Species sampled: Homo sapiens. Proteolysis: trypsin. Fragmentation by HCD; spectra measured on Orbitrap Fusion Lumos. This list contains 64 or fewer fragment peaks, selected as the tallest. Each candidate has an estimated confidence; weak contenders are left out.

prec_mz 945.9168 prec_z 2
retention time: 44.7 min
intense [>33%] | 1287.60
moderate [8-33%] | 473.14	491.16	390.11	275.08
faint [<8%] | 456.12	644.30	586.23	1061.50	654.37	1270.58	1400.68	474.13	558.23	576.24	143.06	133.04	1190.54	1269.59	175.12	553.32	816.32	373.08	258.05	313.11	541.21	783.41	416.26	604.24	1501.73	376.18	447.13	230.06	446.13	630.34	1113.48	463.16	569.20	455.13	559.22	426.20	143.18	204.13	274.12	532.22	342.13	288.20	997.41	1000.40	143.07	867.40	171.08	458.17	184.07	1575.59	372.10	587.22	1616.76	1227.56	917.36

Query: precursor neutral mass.
A neutral mass of 1889.819 Da follows from (m/z − 1.00728) × 2.

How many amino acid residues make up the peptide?
Length: 15 residues.

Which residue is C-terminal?
Residue: arginine (R).

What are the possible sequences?
C(cam)NDTIPEDYETHQLR (0.99)

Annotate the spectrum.
133.04 a1, 175.12 y1, 258.05 b2-17, 275.08 b2, 288.20 y2, 342.13 internal-PED, 372.10 b3-18, 373.08 b3-17, 390.11 b3, 416.26 y3, 463.16 a4, 473.14 b4-18, 474.13 b4-17, 491.16 b4, 553.32 y4, 576.24 a5, 586.23 b5-18, 604.24 b5, 644.30 y10^2+, 654.37 y5, 783.41 y6, 1061.50 y8, 1190.54 y9, 1269.59 y10-18, 1270.58 y10-17, 1287.60 y10, 1400.68 y11, 1501.73 y12, 1616.76 y13

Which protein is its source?
Cartilage oligomeric matrix protein (COMP, P49747), residues 741 to 755.

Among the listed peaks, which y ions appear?
y1, y2, y3, y4, y5, y6, y8, y9, y10, y11, y12 and y13.